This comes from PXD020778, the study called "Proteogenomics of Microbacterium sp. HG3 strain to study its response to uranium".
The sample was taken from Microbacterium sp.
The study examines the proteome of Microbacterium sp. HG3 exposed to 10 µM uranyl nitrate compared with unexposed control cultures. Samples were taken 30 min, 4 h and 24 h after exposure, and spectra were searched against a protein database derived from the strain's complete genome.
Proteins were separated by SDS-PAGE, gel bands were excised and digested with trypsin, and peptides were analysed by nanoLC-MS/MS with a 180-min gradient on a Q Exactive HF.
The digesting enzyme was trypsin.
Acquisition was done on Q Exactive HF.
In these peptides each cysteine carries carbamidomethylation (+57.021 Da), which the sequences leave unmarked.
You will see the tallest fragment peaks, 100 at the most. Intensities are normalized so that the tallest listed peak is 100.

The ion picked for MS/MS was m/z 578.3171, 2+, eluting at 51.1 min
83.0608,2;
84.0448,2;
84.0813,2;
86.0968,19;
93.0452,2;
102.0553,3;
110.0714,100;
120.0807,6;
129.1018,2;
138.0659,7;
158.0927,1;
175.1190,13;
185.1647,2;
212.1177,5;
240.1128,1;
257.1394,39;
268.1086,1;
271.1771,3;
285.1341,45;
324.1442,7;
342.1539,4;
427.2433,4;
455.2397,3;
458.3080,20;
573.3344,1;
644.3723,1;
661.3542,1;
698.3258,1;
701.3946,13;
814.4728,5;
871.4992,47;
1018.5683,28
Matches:
#1 HFGIGADGILR	0.98
Chemical formula: C52H82N16O14
Monoisotopic mass: 1154.6196 Da
Bond coverage: 8 of 10
Precursor neutral mass: 1154.620 Da
Peaks accounted for: Imm-L/I at 86.0968, Imm-H at 110.0714, Imm-F at 120.0807, y1-NH3 at 158.0927, y1 at 175.1190, a2 at 257.1394, y2-NH3 at 271.1771, b2 at 285.1341, b3-H2O at 324.1442, b3 at 342.1539, y9-H2O++ at 427.2433, b4 at 455.2397, y4 at 458.3080, y5 at 573.3344, y6 at 644.3723, b7 at 698.3258, y7 at 701.3946, y8 at 814.4728, y9 at 871.4992, y10 at 1018.5683